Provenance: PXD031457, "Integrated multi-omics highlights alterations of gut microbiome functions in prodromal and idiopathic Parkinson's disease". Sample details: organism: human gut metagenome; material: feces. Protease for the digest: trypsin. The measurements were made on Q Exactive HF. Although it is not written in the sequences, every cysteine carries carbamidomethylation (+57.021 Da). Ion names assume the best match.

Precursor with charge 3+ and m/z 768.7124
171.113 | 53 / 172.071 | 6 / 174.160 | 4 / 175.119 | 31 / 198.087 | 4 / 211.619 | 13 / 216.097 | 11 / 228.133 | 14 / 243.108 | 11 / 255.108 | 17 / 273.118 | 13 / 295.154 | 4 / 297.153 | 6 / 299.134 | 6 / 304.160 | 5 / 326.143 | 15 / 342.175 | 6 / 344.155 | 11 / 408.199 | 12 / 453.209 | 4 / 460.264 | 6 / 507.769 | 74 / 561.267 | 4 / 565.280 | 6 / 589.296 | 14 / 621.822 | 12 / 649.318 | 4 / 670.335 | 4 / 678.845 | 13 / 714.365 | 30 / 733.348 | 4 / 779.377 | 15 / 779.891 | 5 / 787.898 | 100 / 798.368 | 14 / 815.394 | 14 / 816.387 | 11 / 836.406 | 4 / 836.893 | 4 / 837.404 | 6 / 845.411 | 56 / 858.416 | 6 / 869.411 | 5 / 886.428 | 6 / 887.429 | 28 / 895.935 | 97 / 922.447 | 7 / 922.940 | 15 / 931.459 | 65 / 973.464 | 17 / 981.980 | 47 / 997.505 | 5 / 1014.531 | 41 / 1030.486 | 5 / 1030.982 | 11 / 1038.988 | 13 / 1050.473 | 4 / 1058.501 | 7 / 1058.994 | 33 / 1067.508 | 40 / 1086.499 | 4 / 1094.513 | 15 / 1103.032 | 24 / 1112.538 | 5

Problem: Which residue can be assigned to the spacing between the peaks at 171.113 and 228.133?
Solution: With a residue mass of 57.021, glycine (G) matches the gap of 57.020.

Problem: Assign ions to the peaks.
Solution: 175.12 = y1, 304.16 = y2, 460.26 = y3, 589.30 = y4, 295.15 = y4++, 815.39 = y6, 408.20 = y6++, 886.43 = y7, 1014.53 = y8, 507.77 = y8++, 565.28 = y9++, 621.82 = y10++, 678.85 = y11++, 714.37 = y12++, 787.90 = y13++, 845.41 = y14++, 895.94 = y15++, 931.46 = y16++, 981.98 = y17++, 1038.99 = y18++, 1067.51 = y19++, 1103.03 = y20++, 171.11 = b2, 228.13 = b3, 342.18 = b4, 858.42 = b17++, 922.94 = b18++, 798.37 = y6-NH3, 869.41 = y7-NH3, 997.51 = y8-NH3, 1112.54 = y9-NH3, 670.34 = y11-NH3++, 779.38 = y13-NH3++, 836.41 = y14-H2O++, 836.89 = y14-NH3++, 887.43 = y15-NH3++, 922.45 = y16-H2O++, 973.46 = y17-NH3++, 1030.49 = y18-NH3++, 1058.50 = y19-H2O++, 1058.99 = y19-NH3++, 1094.51 = y20-NH3++, 172.07 = GN internal, 198.09 = NT-H2O internal, 216.10 = NT internal, 243.11 = AGN internal, 255.11 = GNT-H2O internal, 273.12 = GNT internal, 344.16 = AGNT internal, 1030.98 = y18-NH3++ iso1

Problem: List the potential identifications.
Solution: VAGNTATDFANIDKAPEERER
Estimated confidence: firm, 99%

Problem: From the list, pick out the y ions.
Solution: y1, y2, y3, y4, y6, y7, y8, y9, y10, y11, y12, y13, y14, y15, y16, y17, y18, y19 and y20.

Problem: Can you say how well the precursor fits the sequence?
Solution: The computed m/z is 768.7120; the error is therefore +0.5 ppm.

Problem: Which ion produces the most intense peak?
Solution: m/z 787.898 represents y13++, namely the last 13 residues (FANIDKAPEERER), charge 2+.

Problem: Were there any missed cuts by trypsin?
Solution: Yes: after K14 and R19 (2 in all).